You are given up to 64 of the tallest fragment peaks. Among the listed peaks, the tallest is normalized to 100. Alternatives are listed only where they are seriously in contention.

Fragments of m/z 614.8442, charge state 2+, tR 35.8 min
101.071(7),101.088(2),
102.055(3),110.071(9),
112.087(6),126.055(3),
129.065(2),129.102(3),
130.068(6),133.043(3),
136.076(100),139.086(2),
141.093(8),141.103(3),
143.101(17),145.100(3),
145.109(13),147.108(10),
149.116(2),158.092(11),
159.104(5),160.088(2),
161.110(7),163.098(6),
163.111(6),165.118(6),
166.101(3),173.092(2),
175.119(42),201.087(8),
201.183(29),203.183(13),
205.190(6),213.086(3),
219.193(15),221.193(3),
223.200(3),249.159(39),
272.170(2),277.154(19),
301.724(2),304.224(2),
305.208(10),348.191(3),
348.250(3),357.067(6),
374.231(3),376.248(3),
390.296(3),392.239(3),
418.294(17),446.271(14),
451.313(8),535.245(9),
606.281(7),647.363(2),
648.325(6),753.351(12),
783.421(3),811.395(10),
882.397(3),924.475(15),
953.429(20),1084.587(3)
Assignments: 175.119 = y1, 446.271 = y4, 648.325 = y6, 811.395 = y7, 418.294 = b1, 783.421 = b4, 158.092 = y1-NH3, 390.296 = a1, 112.087 = R-NH3 immonium, 136.076 = Y immonium
Proposed peptides:
* (+304.21)-LYSDSLAR [95%]
Chemical formula: C47[13C]7H89N14[15N]O17 | Monoisotopic mass: 1227.6766 Da | Share of listed intensity explained: 35% | Bonds covered: 4 of 7 | Organism: Drosophila melanogaster | Neutral mass: 1227.674 Da | Stretches of unproven order: S3-D4, S5-A7

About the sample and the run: Organism(s): Drosophila melanogaster. Sample details: material: male reproductive system (testis, accessory gland, ejaculatory duct, ejaculatory bulb); extract: TiO2 phosphopeptide enrichment; mixed conditions: Wolbachia wMel-infected and uninfected males, 3 replicates each. For digestion, trypsin was used. Run on Q Exactive HF, fragmented with HCD.